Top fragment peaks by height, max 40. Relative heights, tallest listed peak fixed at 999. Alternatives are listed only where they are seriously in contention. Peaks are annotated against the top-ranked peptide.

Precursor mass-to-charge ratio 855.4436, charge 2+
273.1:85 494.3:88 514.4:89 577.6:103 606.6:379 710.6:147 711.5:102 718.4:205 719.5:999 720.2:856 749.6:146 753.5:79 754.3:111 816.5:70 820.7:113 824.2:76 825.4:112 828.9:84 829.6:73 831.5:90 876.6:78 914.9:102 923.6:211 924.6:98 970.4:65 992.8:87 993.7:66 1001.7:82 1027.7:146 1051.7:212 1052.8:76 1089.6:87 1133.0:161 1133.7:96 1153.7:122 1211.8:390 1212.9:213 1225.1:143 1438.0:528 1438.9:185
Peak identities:
- y13^2, 719.5
- y13, 1438.0
- y11, 1211.8
- y11^2, 606.6
- y11 iso1, 1212.9
- a10, 1051.7
- y6, 718.4
- y13 iso1, 1438.9
- y13-18^2, 710.6
- y9, 1027.7
- y7, 831.5
- y9^2, 514.4
Candidate sequences:
1. (+57.02)-SQPEPSPVLSQLSQR: 0.30
2. other: 0.70
Precursor neutral mass: 1708.873 Da

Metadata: The sample was prepared from Homo sapiens. The protease here was trypsin. The spectra were recorded on LTQ Orbitrap Velos. Expect fragment mass errors of up to 0.5 m/z.